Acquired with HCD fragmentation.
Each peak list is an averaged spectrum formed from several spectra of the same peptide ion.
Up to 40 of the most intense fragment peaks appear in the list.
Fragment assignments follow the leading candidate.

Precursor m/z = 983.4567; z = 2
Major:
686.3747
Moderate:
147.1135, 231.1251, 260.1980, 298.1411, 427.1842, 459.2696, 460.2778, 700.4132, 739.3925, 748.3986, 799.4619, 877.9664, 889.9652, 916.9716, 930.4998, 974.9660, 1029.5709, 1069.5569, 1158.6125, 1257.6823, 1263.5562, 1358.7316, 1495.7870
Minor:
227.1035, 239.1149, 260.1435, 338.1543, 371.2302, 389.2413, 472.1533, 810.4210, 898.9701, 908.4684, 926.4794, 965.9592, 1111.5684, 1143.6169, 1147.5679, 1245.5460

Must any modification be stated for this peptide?
Yes. On the peptide: oxidation on M2 and phosphorylation on H4.

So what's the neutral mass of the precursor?
1964.899 Da, the result of (m/z minus 1.00728) times 2.

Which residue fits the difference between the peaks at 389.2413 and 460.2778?
Subtraction gives 71.0365, which matches the residue mass of alanine (A) (71.0371).

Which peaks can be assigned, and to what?
y(1) (147.1135); y(2) (260.1980); y(3) (389.2413); y(4) (460.2778); y(6) (686.3747); y(7) (799.4619); y(8) (930.4998); y(9) (1029.5709); y(10) (1158.6125); y(11) (1257.6823); y(12) (1358.7316); y(3)-H2O (371.2302); internal-PE (227.1035); internal-PEA (298.1411); internal-PEAE (427.1842)

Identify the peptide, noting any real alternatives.
DM[Oxidation]KH[Phospho]TVEVMIPEAEIK
Chance of being right: 99%
Other contenders: n/a

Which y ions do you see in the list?
y1, y2, y3, y4, y6, y7, y8, y9, y10, y11 and y12.

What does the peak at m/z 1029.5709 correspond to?
The identity of the m/z 1029.5709 peak is y(9): the last 9 residues (VMIPEAEIK), charge 1+.